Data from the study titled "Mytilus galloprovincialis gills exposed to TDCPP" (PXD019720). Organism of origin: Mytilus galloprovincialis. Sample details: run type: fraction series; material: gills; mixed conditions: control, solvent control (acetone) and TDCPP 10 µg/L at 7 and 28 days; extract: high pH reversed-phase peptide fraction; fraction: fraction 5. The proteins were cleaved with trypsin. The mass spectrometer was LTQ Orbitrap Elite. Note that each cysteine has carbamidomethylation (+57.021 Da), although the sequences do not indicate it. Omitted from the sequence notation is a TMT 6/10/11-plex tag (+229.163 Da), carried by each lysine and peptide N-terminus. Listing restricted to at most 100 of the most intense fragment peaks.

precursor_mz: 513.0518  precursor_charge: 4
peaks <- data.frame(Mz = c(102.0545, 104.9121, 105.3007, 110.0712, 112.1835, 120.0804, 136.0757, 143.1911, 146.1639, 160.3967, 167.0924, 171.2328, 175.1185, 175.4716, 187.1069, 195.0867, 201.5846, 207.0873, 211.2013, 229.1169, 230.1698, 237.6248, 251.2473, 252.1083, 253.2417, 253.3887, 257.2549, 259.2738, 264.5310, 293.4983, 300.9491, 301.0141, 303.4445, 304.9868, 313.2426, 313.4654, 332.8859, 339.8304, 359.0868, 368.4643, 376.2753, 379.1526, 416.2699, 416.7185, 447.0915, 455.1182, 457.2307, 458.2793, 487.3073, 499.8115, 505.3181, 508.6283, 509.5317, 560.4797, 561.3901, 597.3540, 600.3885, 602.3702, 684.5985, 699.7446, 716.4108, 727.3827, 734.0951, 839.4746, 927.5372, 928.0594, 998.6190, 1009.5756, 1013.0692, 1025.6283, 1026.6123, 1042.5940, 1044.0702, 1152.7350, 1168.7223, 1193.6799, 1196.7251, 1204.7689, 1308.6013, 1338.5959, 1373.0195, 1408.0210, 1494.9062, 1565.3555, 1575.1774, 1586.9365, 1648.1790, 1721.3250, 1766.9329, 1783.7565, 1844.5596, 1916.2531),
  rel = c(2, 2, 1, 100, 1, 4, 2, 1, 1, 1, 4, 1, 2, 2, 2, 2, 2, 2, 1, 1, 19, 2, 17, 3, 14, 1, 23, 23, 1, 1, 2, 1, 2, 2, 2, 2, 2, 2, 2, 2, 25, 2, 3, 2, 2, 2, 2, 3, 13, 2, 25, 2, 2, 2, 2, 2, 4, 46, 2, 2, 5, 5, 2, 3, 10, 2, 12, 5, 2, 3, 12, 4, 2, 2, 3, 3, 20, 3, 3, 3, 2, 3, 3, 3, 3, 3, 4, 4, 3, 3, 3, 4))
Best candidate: LDRLEAVIGHNPEK [0.99]
Modified residues: only the fixed ones | Chemical formula: C85[13C]8H155N23[15N]2O26 | Monoisotopic mass: 2048.1784 Da | Error: -0.2 ppm | Protein match: Dynactin 2 (MGAL_10B003874, A0A8B6GFK9) | Organism: Mytilus galloprovincialis | Precursor neutral mass: 2048.178 Da | Order not fixed by the main ion series: L1-D2, R3-E5, I8-G9
Ions assigned:
ion	m/z
y1	376.28
y2	505.32
y3	602.37
y4	716.41
y9	1193.68
b2	458.28
b6	927.54
b7	1026.61
b9	1196.73
y2-H2O	487.31
b5-NH3	839.47
b7-NH3	1009.58
a7	998.62
a9	1168.72
GH-CO internal	167.09
GH internal	195.09
HN internal	252.11
E immonium	102.05
H immonium	110.07
whole tag	230.17